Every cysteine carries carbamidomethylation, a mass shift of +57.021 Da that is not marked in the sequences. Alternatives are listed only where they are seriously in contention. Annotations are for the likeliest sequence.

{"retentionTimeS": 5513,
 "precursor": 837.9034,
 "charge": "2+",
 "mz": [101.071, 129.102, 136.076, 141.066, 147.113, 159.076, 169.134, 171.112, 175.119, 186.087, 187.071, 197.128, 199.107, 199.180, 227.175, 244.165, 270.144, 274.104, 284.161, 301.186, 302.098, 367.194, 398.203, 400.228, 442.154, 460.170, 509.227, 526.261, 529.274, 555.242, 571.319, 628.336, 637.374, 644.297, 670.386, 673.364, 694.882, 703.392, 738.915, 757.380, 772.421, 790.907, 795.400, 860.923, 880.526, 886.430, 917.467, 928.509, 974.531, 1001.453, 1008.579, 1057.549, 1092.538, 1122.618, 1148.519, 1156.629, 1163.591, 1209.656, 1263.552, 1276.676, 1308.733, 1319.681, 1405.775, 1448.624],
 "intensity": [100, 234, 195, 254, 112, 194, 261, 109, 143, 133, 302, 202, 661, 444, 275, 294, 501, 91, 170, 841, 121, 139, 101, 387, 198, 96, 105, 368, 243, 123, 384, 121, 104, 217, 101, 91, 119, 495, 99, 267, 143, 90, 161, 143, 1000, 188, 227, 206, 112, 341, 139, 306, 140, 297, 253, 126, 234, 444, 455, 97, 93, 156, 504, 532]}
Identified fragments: y1 = 175.119; y3 = 400.228; y4 = 529.274; y5 = 644.297; y6 = 757.380; y7 = 886.430; y8 = 1001.453; y9 = 1148.519; y10 = 1263.552; y12 = 1448.624; b2 = 227.175; a2 = 199.180; Q immonium = 101.071
Candidate sequences: {"ILGQDFDELDEPQR": "99%"}
Explained intensity: 24%; Cleavages seen: 10 of 13; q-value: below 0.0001; Order taken from the database: G3-Q4, P12-Q13

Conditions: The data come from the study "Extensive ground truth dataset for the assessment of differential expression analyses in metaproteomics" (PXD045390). Cleaved with trypsin. Mass spectrometer: Orbitrap Exploris 480. Fragmentation method: HCD.